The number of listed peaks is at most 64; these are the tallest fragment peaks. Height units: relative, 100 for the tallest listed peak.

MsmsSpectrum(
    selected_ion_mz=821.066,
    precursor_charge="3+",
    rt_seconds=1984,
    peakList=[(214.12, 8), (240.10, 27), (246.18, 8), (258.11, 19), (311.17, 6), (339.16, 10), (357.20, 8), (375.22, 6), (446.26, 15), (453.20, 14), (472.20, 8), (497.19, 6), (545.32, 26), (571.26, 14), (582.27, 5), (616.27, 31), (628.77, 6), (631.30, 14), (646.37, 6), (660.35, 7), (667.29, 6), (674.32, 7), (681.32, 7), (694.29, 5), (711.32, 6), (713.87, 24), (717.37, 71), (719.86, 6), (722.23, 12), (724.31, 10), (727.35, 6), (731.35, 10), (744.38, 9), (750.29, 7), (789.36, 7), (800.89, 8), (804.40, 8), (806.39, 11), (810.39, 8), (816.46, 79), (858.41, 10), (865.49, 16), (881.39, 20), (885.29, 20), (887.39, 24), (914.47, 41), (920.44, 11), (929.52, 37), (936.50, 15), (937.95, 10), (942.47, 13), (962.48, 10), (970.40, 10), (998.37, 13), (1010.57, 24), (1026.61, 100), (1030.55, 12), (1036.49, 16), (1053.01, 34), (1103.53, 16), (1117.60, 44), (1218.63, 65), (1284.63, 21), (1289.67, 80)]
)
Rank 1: EQVNYINC(+71.04)HATSTLVGDVAEVK - probable
Mods: propionamide on C8
Formula: C105H169N29O37S
Theoretical neutral mass: 2460.1955 Da
Explained intensity: 48%
Cleavages seen: 15 of 21
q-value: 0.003
Protein match: 3-oxoacyl-[acyl-carrier-protein] synthase (PPAR00522_LOCUS16765, A0A7S0V9B0)
Observed mass: 2460.176 Da
Order not fixed by the main ion series: E1-Q2, N4-Y5, I6-N7, S12-T13, L14-V15, V21-K22
Peaks accounted for:
- 1289.67: y13
- 717.37: y7
- 1218.63: y12
- 1117.60: y11
- 914.47: y17(2+)
- 929.52: y9
- 1053.01: y19(2+)
- 616.27: b5-H2O
- 240.10: b2-H2O
- 545.32: y5
- 713.87: y14(2+)
- 258.11: b2
- 446.26: y4
- 453.20: b4-H2O
- 339.16: b3-H2O
- 246.18: y2
- 214.12: int VN
- 800.89: y15(2+)
- 660.35: y6
- 375.22: y3
- 497.19: int NC(+71.04)HA

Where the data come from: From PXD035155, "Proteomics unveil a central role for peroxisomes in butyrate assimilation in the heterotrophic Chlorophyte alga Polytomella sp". Origin (species): Polytomella sp. SAG 198.80. The sample was digested using trypsin. Analysis was carried out on Q Exactive HF.